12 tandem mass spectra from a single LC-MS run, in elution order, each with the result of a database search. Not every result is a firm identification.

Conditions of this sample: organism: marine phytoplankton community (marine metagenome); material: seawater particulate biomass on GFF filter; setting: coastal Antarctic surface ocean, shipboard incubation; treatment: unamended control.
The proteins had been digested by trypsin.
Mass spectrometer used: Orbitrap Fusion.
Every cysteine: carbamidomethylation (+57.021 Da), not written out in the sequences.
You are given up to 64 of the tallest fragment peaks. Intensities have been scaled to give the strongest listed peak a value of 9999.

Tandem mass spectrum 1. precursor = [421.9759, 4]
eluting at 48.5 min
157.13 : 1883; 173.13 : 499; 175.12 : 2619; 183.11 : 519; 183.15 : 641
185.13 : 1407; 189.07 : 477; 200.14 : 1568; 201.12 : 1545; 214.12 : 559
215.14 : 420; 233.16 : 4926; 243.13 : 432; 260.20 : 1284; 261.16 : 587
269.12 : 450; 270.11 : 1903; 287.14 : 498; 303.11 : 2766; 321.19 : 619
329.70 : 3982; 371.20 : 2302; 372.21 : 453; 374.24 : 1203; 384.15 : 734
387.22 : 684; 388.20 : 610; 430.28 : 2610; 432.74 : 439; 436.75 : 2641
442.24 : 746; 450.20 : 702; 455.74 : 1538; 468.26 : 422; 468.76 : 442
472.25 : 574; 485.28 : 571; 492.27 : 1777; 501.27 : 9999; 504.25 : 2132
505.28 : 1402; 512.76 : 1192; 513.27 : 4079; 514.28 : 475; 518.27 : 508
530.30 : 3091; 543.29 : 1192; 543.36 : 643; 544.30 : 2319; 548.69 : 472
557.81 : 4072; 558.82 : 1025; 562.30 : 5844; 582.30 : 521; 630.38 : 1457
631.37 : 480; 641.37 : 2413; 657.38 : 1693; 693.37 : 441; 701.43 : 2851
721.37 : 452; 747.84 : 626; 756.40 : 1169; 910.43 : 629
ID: RVDAAKPGDNVGMNIK
ID confidence: very high, 99%
Could also be: none
Formula: C70H121N23O23S | Intensity explained: 31%
Fragment assignments:
- y2, 260.20
- y3, 374.24
- y4, 505.28
- y5, 562.30
- b3, 371.20
- b4, 442.24
- b5, 513.27
- b6, 641.37
- b6²⁺, 321.19
- b9²⁺, 455.74
- b10²⁺, 512.76
- b10-NH3²⁺, 504.25
- b12-NH3²⁺, 582.30
- a5, 485.28
- internal PGD, 270.11
- internal GMN, 303.11
- internal PGDN, 384.15

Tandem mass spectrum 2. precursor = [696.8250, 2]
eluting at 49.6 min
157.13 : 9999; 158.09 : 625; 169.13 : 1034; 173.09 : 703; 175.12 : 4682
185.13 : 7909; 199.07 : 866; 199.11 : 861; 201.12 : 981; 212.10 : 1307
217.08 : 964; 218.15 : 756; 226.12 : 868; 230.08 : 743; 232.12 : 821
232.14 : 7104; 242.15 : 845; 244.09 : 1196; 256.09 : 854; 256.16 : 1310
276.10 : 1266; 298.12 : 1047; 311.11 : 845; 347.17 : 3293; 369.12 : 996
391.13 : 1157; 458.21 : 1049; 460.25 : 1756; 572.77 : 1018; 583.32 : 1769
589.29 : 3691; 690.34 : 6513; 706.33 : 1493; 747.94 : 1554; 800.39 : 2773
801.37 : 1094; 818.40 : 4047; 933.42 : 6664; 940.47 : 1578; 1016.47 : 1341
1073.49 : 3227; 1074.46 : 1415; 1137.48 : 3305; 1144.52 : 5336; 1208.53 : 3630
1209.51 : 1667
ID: unassigned

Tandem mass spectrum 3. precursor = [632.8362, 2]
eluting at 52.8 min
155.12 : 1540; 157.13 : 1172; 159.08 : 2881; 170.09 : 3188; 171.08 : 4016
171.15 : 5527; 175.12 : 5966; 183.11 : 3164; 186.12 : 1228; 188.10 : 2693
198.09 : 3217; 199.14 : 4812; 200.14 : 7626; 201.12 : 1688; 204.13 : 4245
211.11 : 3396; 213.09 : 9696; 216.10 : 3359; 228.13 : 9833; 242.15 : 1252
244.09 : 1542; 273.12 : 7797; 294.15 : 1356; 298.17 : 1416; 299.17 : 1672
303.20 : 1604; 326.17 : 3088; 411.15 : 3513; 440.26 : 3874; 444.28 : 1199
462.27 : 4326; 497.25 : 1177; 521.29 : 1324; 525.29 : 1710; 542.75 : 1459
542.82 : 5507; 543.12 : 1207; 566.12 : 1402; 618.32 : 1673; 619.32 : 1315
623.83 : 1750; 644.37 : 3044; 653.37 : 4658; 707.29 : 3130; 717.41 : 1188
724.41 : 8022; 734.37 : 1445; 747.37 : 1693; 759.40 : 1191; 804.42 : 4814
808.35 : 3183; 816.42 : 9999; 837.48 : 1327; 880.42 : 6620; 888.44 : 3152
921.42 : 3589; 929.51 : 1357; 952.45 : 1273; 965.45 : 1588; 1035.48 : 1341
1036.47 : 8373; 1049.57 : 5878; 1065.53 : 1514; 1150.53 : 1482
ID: QSPDIAGGVHVGK
ID confidence: very high, 99%
Could also be: none
Formula: C54H89N17O18 | Intensity explained: 25%
Fragment assignments:
- y2, 204.13
- y3, 303.20
- y4, 440.26
- y7, 653.37
- y8, 724.41
- y9, 837.48
- y11, 1049.57
- y11²⁺, 525.29
- b2, 216.10
- y2-H2O, 186.12
- b2-H2O, 198.09
- b4-NH3, 411.15
- a2, 188.10
- p-H2O²⁺, 623.83
- internal IAG, 242.15
- internal IAGG, 299.17
- internal PDI, 326.17

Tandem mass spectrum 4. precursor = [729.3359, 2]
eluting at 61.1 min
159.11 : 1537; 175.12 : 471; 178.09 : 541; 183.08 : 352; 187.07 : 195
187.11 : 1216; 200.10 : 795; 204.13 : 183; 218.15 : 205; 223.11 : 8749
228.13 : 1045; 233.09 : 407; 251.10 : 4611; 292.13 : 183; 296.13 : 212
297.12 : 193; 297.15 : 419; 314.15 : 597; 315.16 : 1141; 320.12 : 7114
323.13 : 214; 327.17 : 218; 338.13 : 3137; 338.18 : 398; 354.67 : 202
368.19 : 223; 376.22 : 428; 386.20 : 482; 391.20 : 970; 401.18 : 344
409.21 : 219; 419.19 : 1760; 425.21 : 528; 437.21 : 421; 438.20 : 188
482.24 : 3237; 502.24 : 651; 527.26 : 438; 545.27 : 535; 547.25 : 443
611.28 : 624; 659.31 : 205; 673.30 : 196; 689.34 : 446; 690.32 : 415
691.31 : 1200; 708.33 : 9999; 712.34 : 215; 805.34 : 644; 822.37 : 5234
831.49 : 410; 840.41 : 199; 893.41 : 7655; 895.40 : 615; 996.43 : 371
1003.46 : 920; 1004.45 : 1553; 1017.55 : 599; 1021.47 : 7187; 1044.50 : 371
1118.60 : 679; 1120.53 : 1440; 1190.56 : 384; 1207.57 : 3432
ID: SYSVQANPEGSRY
ID confidence: very high, 99%
Could also be: none
Formula: C62H92N18O23 | Intensity explained: 89%
Fragment assignments:
- y2, 338.18
- y3, 425.21
- y4, 482.24
- y5, 611.28
- y6, 708.33
- y6²⁺, 354.67
- y7, 822.37
- y8, 893.41
- y9, 1021.47
- y10, 1120.53
- y11, 1207.57
- b2, 251.10
- b3, 338.13
- b4, 437.21
- y6-H2O, 690.32
- y6-NH3, 691.31
- y7-NH3, 805.34
- y8-H2O²⁺, 438.20
- y9-H2O, 1003.46
- y9-NH3, 1004.45
- y9-H2O²⁺, 502.24
- b2-H2O, 233.09
- b3-H2O, 320.12
- b4-H2O, 419.19
- b5-H2O, 547.25
- a2, 223.11
- a4, 409.21
- internal SV-CO, 159.11
- internal EG, 187.07
- internal SV, 187.11
- internal QA, 200.10
- internal VQ, 228.13
- internal SVQ-H2O, 297.15
- internal QAN, 314.15
- internal SVQ, 315.16
- internal SVQA, 386.20
- internal PEGSR, 527.26

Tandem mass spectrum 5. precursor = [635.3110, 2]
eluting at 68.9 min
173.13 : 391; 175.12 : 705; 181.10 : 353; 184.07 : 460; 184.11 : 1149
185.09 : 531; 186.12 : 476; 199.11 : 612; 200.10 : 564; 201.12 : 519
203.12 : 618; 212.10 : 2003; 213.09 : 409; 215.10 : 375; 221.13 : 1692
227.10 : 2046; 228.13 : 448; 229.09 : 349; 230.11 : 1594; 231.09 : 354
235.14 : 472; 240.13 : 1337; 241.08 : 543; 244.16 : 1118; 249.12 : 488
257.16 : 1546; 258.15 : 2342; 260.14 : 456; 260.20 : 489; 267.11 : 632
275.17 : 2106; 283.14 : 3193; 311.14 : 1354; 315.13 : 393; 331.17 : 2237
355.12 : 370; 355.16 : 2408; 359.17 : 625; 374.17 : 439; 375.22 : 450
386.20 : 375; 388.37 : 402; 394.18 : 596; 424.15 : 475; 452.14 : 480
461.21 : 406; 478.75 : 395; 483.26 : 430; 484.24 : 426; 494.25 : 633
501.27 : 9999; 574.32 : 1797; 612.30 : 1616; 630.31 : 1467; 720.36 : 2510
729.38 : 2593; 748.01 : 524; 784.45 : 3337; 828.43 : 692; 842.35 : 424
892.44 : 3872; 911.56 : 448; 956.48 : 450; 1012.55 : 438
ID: not identified

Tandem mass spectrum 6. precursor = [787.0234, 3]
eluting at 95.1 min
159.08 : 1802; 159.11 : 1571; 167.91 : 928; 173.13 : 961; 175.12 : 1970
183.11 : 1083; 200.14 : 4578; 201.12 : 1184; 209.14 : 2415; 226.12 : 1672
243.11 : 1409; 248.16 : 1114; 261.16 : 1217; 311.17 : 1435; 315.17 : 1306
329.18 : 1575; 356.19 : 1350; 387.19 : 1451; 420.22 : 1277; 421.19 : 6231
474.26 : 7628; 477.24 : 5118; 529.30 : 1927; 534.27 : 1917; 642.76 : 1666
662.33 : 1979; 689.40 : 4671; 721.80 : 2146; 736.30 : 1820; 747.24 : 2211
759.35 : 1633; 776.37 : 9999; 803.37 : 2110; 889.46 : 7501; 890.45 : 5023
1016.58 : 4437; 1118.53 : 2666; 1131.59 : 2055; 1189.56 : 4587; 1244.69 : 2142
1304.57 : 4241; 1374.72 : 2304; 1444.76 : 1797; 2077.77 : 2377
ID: no peptide assigned
A peptide near this m/z would explain some peaks: KAEIDEVVLVGGSTR (2+, m/z 786.94): y1 175.12, b2 200.14, b3 329.18, y5 477.24, y7 689.40, y10 1016.58, y11 1131.59, y12 1244.69, y14 1444.76

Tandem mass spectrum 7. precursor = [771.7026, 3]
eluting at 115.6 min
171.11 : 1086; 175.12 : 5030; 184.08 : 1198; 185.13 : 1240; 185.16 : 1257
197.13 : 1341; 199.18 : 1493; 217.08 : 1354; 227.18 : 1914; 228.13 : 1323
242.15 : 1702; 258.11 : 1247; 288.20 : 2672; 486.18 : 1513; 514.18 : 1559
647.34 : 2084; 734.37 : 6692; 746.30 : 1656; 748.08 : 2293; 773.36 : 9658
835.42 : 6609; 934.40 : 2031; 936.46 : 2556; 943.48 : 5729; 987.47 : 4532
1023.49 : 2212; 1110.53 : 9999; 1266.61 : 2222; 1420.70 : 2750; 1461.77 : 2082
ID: STSCDQLAAIGVSSTTSTEEIR
ID confidence: high, 90%
Could also be: none
Formula: C92H157N27O40S | Intensity explained: 53%
Fragment assignments:
- y1, 175.12
- y2, 288.20
- y5, 647.34
- y6, 734.37
- y7, 835.42
- y8, 936.46
- y9, 1023.49
- y10, 1110.53
- y12, 1266.61
- b9, 934.40
- b3-H2O, 258.11
- internal IG, 171.11
- internal LA, 185.13
- internal QL, 242.15

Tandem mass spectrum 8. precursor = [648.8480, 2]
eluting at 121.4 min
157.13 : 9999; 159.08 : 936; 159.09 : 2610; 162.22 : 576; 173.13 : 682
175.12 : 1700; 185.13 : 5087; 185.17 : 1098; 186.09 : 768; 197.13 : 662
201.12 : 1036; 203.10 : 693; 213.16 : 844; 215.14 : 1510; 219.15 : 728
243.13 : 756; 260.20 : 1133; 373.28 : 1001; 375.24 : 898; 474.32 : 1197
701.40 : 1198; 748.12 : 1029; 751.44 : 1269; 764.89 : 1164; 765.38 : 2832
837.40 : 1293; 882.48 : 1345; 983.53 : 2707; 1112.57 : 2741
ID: ALETMNYTLIK
ID confidence: very high, 99%
Could also be: none
Formula: C58H97N13O18S | Intensity explained: 59%
Fragment assignments:
- y2, 260.20
- y3, 373.28
- y4, 474.32
- y6, 751.44
- y7, 882.48
- y8, 983.53
- y9, 1112.57
- b2, 185.13
- a2, 157.13
- internal TL-H2O, 197.13
- internal TL, 215.14
- internal LE, 243.13

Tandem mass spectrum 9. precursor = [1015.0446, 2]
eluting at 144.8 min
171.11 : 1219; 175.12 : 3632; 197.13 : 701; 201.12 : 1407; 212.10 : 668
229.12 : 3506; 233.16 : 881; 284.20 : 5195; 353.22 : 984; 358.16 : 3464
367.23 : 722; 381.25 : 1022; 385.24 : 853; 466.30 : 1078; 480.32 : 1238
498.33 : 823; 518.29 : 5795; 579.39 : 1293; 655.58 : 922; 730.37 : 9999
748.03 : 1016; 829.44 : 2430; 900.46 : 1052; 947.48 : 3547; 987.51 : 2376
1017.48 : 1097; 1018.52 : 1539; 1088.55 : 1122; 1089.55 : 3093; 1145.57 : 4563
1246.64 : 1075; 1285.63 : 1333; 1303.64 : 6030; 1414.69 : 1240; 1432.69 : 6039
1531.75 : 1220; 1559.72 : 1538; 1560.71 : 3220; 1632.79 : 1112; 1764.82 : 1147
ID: VALLTVEGTGTSAVPDLTER
ID confidence: very high, 99%
Could also be: none
Formula: C87H149N23O32 | Intensity explained: 71%
Fragment assignments:
- y1, 175.12
- y4, 518.29
- y6, 730.37
- y7, 829.44
- y8, 900.46
- y9, 987.51
- y10, 1088.55
- y11, 1145.57
- y12, 1246.64
- y13, 1303.64
- y14, 1432.69
- y15, 1531.75
- y16, 1632.79
- b2, 171.11
- b3, 284.20
- b5, 498.33
- y13-H2O, 1285.63
- y14-H2O, 1414.69
- b5-H2O, 480.32
- b6-H2O, 579.39
- internal VP, 197.13
- internal TV, 201.12
- internal VE, 229.12

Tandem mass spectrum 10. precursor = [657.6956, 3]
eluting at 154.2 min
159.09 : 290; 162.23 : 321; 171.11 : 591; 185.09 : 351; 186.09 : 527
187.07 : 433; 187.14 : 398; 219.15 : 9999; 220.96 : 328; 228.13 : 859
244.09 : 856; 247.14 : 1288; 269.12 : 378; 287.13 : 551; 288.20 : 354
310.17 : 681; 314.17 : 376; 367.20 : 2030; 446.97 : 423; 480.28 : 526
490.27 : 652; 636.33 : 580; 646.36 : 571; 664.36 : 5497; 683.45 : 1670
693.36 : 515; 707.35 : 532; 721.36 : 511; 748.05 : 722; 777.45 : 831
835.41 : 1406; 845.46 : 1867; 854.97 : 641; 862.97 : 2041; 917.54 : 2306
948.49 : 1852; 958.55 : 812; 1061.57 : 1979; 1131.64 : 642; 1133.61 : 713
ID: FVGGLINHDQLLPSLGYK
ID confidence: high, 90%
Could also be: none
Formula: C92H143N23O25 | Intensity explained: 56%
Fragment assignments:
- y2, 310.17
- y3, 367.20
- y4, 480.28
- y6, 664.36
- y7, 777.45
- y10, 1133.61
- y16²⁺, 862.97
- b2, 247.14
- y6-H2O, 646.36
- a2, 219.15
- internal GL, 171.11
- internal PS, 185.09
- internal IN, 228.13
- internal DQ, 244.09

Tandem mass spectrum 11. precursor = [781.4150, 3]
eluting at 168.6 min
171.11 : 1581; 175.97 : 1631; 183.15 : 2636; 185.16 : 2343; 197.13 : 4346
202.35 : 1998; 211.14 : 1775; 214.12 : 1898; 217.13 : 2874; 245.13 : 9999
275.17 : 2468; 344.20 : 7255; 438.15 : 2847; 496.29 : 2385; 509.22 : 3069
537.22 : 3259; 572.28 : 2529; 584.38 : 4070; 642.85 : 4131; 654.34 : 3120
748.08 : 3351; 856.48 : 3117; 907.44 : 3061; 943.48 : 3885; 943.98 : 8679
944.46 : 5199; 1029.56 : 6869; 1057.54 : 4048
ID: no peptide assigned

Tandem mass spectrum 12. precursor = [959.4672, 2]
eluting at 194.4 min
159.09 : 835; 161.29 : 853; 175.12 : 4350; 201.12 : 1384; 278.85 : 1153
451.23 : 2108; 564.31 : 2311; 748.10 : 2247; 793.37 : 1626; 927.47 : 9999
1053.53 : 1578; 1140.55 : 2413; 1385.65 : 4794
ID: KGM(ox)SIMNSFINDIFER
ID confidence: high, 85%
Could also be: none
Formula: C83H132N22O26S2 | Intensity explained: 58%
Fragment assignments:
- y1, 175.12
- y3, 451.23
- y4, 564.31
- y6, 793.37
- y8, 1053.53
- y9, 1140.55
- y11, 1385.65
- internal SI, 201.12